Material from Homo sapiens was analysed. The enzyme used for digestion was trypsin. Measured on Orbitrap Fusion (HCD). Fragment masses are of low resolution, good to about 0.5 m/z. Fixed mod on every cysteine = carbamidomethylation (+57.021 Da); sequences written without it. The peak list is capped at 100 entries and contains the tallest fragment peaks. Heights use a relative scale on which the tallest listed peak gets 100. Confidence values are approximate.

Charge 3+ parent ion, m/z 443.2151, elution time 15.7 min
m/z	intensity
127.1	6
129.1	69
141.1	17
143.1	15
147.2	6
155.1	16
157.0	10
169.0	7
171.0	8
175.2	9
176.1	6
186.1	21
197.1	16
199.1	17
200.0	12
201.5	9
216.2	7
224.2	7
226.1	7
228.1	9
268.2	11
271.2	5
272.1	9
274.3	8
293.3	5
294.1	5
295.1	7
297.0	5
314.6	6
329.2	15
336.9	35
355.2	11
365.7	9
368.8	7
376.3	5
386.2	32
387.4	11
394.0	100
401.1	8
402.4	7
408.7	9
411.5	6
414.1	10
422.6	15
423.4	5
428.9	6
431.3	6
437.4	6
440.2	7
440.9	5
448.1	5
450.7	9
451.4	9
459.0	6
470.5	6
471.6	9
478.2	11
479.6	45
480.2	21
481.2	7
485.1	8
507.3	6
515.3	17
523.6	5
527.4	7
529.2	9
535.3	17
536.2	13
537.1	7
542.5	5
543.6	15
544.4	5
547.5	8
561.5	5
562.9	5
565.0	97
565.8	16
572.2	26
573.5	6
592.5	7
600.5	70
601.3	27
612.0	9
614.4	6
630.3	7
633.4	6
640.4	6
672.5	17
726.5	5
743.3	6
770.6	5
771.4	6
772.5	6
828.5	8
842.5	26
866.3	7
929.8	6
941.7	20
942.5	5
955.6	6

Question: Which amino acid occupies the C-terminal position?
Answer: That is arginine (R).

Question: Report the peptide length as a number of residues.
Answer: Residue count: 14.

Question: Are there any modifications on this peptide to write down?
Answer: Negative.

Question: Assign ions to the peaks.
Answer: 175.2 y1, 272.1 y2, 329.2 y3, 386.2 y4, 394.0 y7++, 451.4 y8++, 479.6 y9++, 565.0 y11++, 600.5 y12++, 129.1 b2, 414.1 b9++, 529.2 b12++, 387.4 y4 isotope

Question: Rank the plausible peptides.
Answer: GAAGLGDERDGGPR
Confidence: 99%
Other contenders: -

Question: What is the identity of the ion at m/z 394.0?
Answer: m/z 394.0 is assigned as y7++, that is, the last 7 residues (ERDGGPR), charge 2+.